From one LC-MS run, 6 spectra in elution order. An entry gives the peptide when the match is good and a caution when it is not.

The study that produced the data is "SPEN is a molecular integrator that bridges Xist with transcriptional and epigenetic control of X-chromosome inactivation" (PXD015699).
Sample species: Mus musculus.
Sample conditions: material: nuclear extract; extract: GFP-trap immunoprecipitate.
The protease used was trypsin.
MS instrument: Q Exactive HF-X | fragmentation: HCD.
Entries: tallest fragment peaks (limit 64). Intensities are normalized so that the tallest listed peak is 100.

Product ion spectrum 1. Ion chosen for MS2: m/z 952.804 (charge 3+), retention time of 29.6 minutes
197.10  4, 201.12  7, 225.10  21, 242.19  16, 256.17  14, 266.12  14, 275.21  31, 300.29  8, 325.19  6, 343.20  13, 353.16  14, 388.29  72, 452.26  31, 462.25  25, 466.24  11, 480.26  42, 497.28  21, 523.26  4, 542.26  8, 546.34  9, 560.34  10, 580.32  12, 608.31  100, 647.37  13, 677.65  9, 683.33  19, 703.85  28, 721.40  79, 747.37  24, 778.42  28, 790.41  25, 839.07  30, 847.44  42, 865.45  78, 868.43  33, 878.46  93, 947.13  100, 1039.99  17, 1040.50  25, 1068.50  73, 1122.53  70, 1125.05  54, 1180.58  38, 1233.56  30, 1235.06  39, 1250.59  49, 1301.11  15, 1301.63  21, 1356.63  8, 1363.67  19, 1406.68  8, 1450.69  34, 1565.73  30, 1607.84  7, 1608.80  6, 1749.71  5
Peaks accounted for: 275.21 (y2 +KK); 388.29 (y3 +L); 560.34 (y5 +GD); 647.37 (y6 +S); 878.46 (y9 +GSS); 1122.53 (y11 +EN[Deamidated]); 1250.59 (y12 +Q); 1363.67 (y13 +L); 1450.69 (y14 +S); 1565.73 (y15 +D); 1039.99 (y20^2); 1068.50 (y21^2 +G); 1125.05 (y22^2 +L); 1301.11 (y25^2 +SHQ); 256.17 (b3 +AAL); 343.20 (b4 +S); 480.26 (b5 +H); 608.31 (b6 +Q); 721.40 (b7 +L); 778.42 (b8 +G); 865.45 (b9 +S); 703.85 (b14^2); 747.37 (b15^2 +S); 1235.06 (b25^2); 1233.56 (y12-NH3); 325.19 (b4-H2O); 462.25 (b5-H2O); 847.44 (b9-H2O); 452.26 (a5); 580.32 (a6); 947.13 (p-NH3^3); 197.10 (int(SH-CO)); 201.12 (int(LS)); 225.10 (int(SH)); 242.19 (int(LK)); 266.12 (int(HQ)); 353.16 (int(SHQ)); 466.24 (int(LSHQ)); 542.26 (int(PSNKD)); 1040.50 (y20^2+i)
Proposed peptides: {"AALSHQLGSPSNKDSLQEN[Deamidated]GSSSGDLKK": "98%"}
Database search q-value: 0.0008
Order taken from the database: A1-L3, P10-K13, E18-N19, G20-S22, G24-D25

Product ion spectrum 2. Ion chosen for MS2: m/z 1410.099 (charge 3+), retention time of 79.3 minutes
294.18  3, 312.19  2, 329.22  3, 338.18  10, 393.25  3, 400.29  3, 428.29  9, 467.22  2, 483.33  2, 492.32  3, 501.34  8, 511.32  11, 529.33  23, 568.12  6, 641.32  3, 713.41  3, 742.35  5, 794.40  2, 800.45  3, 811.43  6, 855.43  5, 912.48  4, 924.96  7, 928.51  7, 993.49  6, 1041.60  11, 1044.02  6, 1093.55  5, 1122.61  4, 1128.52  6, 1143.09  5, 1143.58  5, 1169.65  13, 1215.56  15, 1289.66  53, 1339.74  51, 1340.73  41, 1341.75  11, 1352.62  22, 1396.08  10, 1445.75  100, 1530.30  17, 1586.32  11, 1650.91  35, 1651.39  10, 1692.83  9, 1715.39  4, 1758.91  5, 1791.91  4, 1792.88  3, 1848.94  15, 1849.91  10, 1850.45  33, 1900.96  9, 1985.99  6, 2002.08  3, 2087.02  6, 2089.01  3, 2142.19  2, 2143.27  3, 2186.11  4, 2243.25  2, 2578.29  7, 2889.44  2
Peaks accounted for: 338.18 (y2 +YR); 467.22 (y3 +E); 742.35 (y5 +FQ); 855.43 (y6 +L); 1128.52 (y9 +SGE); 1215.56 (y10 +S); 1352.62 (y11 +H); 1692.83 (y14 +QIV); 1791.91 (y15 +V); 1848.94 (y16 +G); 924.96 (y16^2); 1985.99 (y17 +H); 993.49 (y17^2); 2087.02 (y18 +T); 1044.02 (y18^2); 2186.11 (y19 +V); 1093.55 (y19^2); 1143.09 (y20^2 +V); 1289.66 (y23^2 +PPV); 1530.30 (y28^2); 1651.39 (y30^2 +LQ[Deamidated]); 1715.39 (y31^2 +Q); 1758.91 (y32^2 +S); 1169.65 (b11); 1339.74 (b13 +GL); 1650.91 (b16 +PLT); 2243.25 (b22); 1586.32 (y29-NH3^2); 294.18 (int(PPV)); 312.19 (int(PLT)); 393.25 (int(PPVV)); 492.32 (int(PPVVV))
Proposed peptides: {"ILTVTPSSQLQ[Deamidated]GLPLTPPVVVTHGVQIVHSSGELFQEYR": "50%", "ILTVTPSSQ[Deamidated]LQGLPLTPPVVVTHGVQIVHSSGELFQEYR": "25%", "another sequence or form": "25%"}
The fragments leave the site open.

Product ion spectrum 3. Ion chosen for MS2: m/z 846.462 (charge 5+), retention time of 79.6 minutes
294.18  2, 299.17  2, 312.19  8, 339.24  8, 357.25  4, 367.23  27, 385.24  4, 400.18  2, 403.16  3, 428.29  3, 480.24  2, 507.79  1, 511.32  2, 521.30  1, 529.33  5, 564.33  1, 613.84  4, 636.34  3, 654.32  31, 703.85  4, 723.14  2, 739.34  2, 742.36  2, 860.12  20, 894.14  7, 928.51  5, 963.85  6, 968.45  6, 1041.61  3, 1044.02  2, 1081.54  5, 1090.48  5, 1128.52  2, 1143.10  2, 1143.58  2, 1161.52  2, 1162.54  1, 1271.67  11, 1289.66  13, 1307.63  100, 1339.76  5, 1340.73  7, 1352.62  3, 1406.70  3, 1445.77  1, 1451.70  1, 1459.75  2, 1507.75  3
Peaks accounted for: 742.36 (y5); 1128.52 (y9); 1352.62 (y11 +HS); 1451.70 (y12 +V); 1044.02 (y18^2); 1143.10 (y20^2 +VV); 1289.66 (y23^2 +PPV); 860.12 (y23^3); 963.85 (y26^3 +PLT)
Proposed peptides: {"ILTVTPSSQLQGLPLTPPVVVTHGVQIVHSSGELFQEYR at M+1": "45%", "ILTVTPSSQ[Deamidated]LQGLPLTPPVVVTHGVQIVHSSGELFQEYR": "15%", "another sequence or form": "40%"}
The 1 Da shift has two readings: isotope or deamidation.

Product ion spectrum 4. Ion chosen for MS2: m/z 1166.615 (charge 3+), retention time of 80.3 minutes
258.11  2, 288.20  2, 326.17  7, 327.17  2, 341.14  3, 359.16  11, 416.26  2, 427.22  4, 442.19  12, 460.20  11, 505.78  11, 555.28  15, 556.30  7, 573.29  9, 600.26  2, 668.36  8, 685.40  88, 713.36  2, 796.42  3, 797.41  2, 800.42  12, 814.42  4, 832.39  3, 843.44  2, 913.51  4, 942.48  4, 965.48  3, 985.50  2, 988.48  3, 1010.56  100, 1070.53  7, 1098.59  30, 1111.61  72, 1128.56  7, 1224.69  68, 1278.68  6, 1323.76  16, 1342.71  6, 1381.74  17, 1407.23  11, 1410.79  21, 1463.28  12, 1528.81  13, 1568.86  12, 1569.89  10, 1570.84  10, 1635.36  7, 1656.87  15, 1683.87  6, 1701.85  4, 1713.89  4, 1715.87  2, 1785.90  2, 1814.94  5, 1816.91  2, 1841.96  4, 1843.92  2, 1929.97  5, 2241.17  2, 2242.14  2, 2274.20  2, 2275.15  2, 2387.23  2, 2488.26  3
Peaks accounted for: 288.20 (y2 +LR); 416.26 (y3 +Q); 685.40 (y6 +PTA); 800.42 (y7 +D); 913.51 (y8 +L); 1010.56 (y9 +P); 505.78 (y9^2); 1111.61 (y10 +T); 556.30 (y10^2); 1224.69 (y11 +I); 1323.76 (y12 +V); 1410.79 (y13 +S); 1568.86 (y15 +GT); 1841.96 (y18 +GTN[Deamidated]); 1278.68 (y24^2); 1342.71 (y25^2 +Q); 1463.28 (y27^2 +LQ); 359.16 (b3 +TQE); 460.20 (b4 +T); 573.29 (b5 +I); 814.42 (b7 +LQ); 942.48 (b8 +Q); 1098.59 (b9 +R); 1381.74 (b12 +PSV); 1528.81 (b13 +F); 1656.87 (b14 +Q); 1713.89 (b15 +G); 1814.94 (b16 +T); 1929.97 (b17 +N[Deamidated]); 965.48 (b17^2); 2387.23 (b22); 2488.26 (b23 +T); 341.14 (b3-H2O); 442.19 (b4-H2O); 555.28 (b5-H2O); 668.36 (b6-H2O); 796.42 (b7-H2O); 797.41 (b7-NH3); 1128.56 (b21-H2O^2); 258.11 (int(QE)); 326.17 (int(PLD)); 427.22 (int(TPLD))
Proposed peptides: {"TQETILQQRPSVFQGTN[Deamidated]GTSVITPLDPTAQLR": "99%"}
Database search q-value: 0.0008
Order taken from the database: T1-E3, L6-Q7, P10-V12, G18-T19, P27-A29, L31-R32

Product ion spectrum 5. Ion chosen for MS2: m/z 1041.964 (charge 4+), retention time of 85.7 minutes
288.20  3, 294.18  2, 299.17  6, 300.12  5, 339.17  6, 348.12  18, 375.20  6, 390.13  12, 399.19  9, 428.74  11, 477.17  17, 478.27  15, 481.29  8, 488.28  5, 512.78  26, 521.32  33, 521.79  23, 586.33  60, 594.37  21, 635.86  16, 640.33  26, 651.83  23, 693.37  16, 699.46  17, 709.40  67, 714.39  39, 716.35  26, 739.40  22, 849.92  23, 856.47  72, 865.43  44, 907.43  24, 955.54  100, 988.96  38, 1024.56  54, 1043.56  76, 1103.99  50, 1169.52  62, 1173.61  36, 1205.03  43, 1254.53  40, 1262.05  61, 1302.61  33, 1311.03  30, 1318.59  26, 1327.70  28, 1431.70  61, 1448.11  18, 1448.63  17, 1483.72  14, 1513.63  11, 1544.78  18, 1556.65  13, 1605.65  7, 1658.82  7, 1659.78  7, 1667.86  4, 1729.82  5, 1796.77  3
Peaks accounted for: 699.46 (y6); 521.32 (y8^2 +WR); 635.86 (y10^2 +ND); 693.37 (y11^2 +D); 1311.03 (y21^2); 1605.65 (y26^2); 481.29 (b4); 594.37 (b5 +L); 709.40 (b6 +D); 856.47 (b7 +F); 428.74 (b7^2); 955.54 (b8 +V); 478.27 (b8^2); 521.79 (b9^2 +S); 1173.61 (b10 +M); 651.83 (b11^2 +E); 1431.70 (b12 +E); 716.35 (b12^2); 1544.78 (b13 +L); 1658.82 (b14 +N); 865.43 (b15^2 +A); 1483.72 (y12-NH3); 849.92 (y14-H3PO4^2); 907.43 (y15-H3PO4^2); 988.96 (y16-H3PO4^2); 1103.99 (y18-H3PO4^2); 1169.52 (y19-H3PO4^2); 1205.03 (y20-H3PO4^2); 1262.05 (y21-H3PO4^2); 1318.59 (y22-H3PO4^2); 1024.56 (b9-H2O); 512.78 (b9-H2O^2); 1513.63 (b26-H3PO4^2); 299.17 (int(LNA)); 348.12 (int(SME)); 390.13 (int(MEE)); 477.17 (int(SMEE))
Proposed peptides: {"NRPLLDFVSMEELNAMDDYDS[Phospho]EDDNDWRPTVVKR": "95%"}
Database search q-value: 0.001
Order taken from the database: N1-L4, M16-D23, N25-D26, W27-R28, P29-R34

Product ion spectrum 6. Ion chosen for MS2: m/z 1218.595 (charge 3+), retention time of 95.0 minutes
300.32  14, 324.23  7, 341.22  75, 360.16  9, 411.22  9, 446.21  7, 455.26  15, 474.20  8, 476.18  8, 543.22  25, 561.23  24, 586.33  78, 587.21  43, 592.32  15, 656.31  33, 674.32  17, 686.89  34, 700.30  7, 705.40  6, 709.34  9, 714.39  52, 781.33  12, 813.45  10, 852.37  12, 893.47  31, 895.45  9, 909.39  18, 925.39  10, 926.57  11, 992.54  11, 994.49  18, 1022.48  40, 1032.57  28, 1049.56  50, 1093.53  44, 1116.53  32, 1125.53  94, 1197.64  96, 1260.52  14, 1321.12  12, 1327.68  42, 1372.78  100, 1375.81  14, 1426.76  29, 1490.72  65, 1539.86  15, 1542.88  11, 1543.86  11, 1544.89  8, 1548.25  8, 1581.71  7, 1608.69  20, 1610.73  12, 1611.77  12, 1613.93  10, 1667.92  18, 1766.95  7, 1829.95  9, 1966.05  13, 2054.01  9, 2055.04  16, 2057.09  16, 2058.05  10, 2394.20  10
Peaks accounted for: 341.22 (y3 +PPK); 455.26 (y4 +N); 592.32 (y5 +H); 705.40 (y6 +I); 893.47 (y8 +GM); 992.54 (y9 +V); 1049.56 (y10 +G); 1372.78 (y13 +PLL); 686.89 (y13^2); 1542.88 (y15 +GL); 1613.93 (y16 +A); 1197.64 (y24^2); 1490.72 (y29^2); 360.16 (b3 +DLM); 474.20 (b5 +GG); 561.23 (b6 +S); 674.32 (b7 +L); 1260.52 (b12); 543.22 (b6-H2O); 656.31 (b7-H2O); 446.21 (a5); 324.23 (int(LPL)); 587.21 (int(PN[Deamidated]DMQ))
Proposed peptides: {"DLMGGSLPN[Deamidated]DMQPGPSPESEAGLPLLGVGMIHNPPK": "45%", "DLMGGSLPNDMQ[Deamidated]PGPSPESEAGLPLLGVGMIHNPPK": "45%"}
The fragments leave the site open.